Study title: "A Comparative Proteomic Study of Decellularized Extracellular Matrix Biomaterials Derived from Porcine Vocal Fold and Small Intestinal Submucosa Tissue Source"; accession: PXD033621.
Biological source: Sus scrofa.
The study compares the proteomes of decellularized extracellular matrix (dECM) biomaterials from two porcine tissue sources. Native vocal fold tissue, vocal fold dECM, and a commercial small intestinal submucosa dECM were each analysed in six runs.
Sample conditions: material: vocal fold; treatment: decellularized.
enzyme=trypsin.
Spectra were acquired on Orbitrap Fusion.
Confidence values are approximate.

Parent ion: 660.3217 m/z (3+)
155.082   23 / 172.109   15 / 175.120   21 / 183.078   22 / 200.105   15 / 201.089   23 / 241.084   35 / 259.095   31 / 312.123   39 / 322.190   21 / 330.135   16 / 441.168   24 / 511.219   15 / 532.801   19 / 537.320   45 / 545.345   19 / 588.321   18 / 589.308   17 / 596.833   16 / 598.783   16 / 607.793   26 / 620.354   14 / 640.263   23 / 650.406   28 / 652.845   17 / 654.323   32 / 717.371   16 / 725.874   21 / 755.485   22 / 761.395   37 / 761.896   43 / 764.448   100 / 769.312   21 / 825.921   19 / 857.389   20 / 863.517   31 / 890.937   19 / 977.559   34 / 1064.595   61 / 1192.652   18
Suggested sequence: QAEEAEEQSNVNLSKFR [firm]
Mods: none; Formula: C82H131N25O32; Error: +2.1 ppm; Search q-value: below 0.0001; Observed mass: 1977.943 Da; Residues whose order the peaks leave open: Q1-A2, S14-K15
Identified fragments:
| m/z | ion |
|---|---|
| 172.109 | a2+ |
| 175.120 | y1+ |
| 183.078 | b2-NH3+ |
| 200.105 | b2+ |
| 201.089 | int AE |
| 241.084 | int EE-H2O |
| 259.095 | int EE |
| 312.123 | b3-NH3+ |
| 322.190 | y2+ |
| 330.135 | int AEE |
| 441.168 | b4-NH3+ |
| 511.219 | b5-H2O+ |
| 532.801 | y9++ |
| 537.320 | y4+ |
| 588.321 | y10-NH3++ |
| 596.833 | y10++ |
| 640.263 | b6-H2O+ |
| 650.406 | y5+ |
| 652.845 | y11-NH3++ |
| 654.323 | parent-H2O+++ |
| 725.874 | y12++ |
| 761.395 | y13++ |
| 761.896 | y13++ isotope |
| 764.448 | y6+ |
| 769.312 | b7-H2O+ |
| 825.921 | y14++ |
| 863.517 | y7+ |
| 977.559 | y8+ |
| 1064.595 | y9+ |
| 1192.652 | y10+ |